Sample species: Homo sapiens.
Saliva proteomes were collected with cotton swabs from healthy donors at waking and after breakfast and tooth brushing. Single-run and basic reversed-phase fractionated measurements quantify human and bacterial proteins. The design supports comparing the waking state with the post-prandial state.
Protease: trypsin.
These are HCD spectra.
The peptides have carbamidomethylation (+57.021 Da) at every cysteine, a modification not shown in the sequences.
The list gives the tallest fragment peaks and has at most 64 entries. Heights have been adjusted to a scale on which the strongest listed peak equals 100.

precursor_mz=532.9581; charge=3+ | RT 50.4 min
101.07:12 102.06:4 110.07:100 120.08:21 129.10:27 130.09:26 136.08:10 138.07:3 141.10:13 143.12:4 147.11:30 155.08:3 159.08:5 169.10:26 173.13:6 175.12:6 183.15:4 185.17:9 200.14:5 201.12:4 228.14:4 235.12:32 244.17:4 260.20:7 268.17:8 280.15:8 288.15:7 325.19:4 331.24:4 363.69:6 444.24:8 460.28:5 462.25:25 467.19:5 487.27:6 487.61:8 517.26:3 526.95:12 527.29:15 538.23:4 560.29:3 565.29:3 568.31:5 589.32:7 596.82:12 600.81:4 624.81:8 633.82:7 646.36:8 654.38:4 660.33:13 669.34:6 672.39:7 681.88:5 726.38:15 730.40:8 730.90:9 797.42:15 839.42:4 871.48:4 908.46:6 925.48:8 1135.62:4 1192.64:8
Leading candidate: HPAVGPIQAHQ[+0.9840]EALK
How sure: 99%
Calculated monoisotopic mass: 1595.8420 Da; Precursor error: +6.6 ppm; Share of listed intensity explained: 85%; Neutral mass: 1595.852 Da; Order taken from the database: none
Fragment annotation:
immonium Q: 101.07
immonium E: 102.06
immonium H: 110.07
y1-H2O: 129.10
y1-NH3: 130.09
internal-PA-CO: 141.10
y1: 147.11
internal-GP: 155.08
internal-PA: 169.10
internal-AVG: 228.14
b2: 235.12
y2: 260.20
internal-PAV: 268.17
b6 2+: 280.15
b3-H2O: 288.15
internal-PAVG: 325.19
y3: 331.24
y6 2+: 363.69
b5-H2O: 444.24
y4: 460.28
b5: 462.25
internal-AHQ[+0.9840]E: 467.19
y14 3+: 487.27
y14 3+ iso1: 487.61
precursor-H2O 3+: 526.95
precursor-H2O 3+ iso1: 527.29
b11-H2O 2+: 560.29
y10 2+: 568.31
y5: 589.32
y11 2+: 596.82
b12-H2O 2+: 624.81
b12 2+: 633.82
y12 2+: 646.36
b7-H2O: 654.38
b13-H2O 2+: 660.33
b13 2+: 669.34
b7: 672.39
y13 2+: 681.88
y6: 726.38
y14 2+: 730.40
y14 2+ iso1: 730.90
y7: 797.42
b9: 871.48
y8-NH3: 908.46
y8: 925.48
y10: 1135.62
y11: 1192.64